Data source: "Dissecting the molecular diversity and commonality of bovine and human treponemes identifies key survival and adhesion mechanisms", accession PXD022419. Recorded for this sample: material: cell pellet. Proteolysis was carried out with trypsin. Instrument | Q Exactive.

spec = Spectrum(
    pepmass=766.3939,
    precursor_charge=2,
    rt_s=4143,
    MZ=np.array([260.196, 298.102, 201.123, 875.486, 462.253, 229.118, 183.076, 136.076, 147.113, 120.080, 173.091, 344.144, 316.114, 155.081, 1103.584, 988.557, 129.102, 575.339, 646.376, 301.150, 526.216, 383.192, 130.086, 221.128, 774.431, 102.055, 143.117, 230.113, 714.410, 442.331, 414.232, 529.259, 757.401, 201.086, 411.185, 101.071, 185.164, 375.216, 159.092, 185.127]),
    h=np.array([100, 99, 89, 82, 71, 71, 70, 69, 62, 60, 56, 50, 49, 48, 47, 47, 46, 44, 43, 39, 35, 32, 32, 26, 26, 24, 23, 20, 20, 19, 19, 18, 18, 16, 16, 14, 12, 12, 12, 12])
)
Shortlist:
- EADLDLTQAISDLK: 0.99
Modified residues: none
Chemical formula: C65H110N16O26
Intensity explained: 78%
From protein: Flagellar hook-associated protein 3 (HMPREF9195_00147, A0AA87TG09)
Order not fixed by the main ion series: E1-A2, S11-D12
Assigned peaks: 101.071: immonium Q, 102.055: a1, 129.102: y1-H2O, 130.086: y1-NH3, 147.113: y1, 173.091: a2, 183.076: b2-H2O, 185.127: AI internal, 201.086: b2, 201.123: IS internal, 229.118: DL internal, 230.113: TQ internal, 260.196: y2, 298.102: b3-H2O, 301.150: TQA internal, 316.114: b3, 344.144: DLD internal, 411.185: b4-H2O, 414.232: LTQA internal, 462.253: y4, 526.216: b5-H2O, 575.339: y5, 646.376: y6, 774.431: y7, 875.486: y8, 988.557: y9, 1103.584: y10